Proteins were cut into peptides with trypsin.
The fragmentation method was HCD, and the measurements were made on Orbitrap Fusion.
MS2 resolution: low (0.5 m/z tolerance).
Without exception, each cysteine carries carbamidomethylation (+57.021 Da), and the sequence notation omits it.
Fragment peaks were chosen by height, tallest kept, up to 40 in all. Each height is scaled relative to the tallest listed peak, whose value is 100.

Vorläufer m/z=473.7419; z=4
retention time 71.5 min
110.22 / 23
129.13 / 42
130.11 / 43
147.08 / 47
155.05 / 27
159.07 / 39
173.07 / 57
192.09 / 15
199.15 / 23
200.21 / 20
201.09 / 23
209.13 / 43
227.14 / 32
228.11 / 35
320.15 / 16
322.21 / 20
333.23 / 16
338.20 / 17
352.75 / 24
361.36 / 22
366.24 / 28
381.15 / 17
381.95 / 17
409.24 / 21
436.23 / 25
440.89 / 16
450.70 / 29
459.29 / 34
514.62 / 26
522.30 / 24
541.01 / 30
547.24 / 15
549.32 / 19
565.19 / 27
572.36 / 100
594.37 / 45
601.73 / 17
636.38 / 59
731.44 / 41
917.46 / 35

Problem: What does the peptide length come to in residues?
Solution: Its length is 16 residues.

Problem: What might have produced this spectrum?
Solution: AEAHLNLPEWHNFSVK (99%)

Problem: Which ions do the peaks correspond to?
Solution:
110.22 → immonium H
129.13 → y1-H2O
130.11 → y1-NH3
147.08 → y1
159.07 → immonium W
173.07 → a2
201.09 → b2
228.11 → y2-H2O
333.23 → y3
366.24 → y6++ or b7-H2O++
381.95 → y9+++
409.24 → b4
459.29 → y7++
522.30 → b5
541.01 → y13+++
572.36 → y9++
594.37 → y5
636.38 → b6
731.44 → y6
917.46 → y7

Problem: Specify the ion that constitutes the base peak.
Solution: The ion y9++ accounts for m/z 572.36: the last 9 residues (PEWHNFSVK), charge 2+.

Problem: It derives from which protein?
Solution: TonB-dependent receptor (N4G62_13180, A0ABU5LSR4, Sphingomonas sanguinis), residues 204 to 219.

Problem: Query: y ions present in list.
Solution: y1, y3, y5, y6, y7, y9 and y13.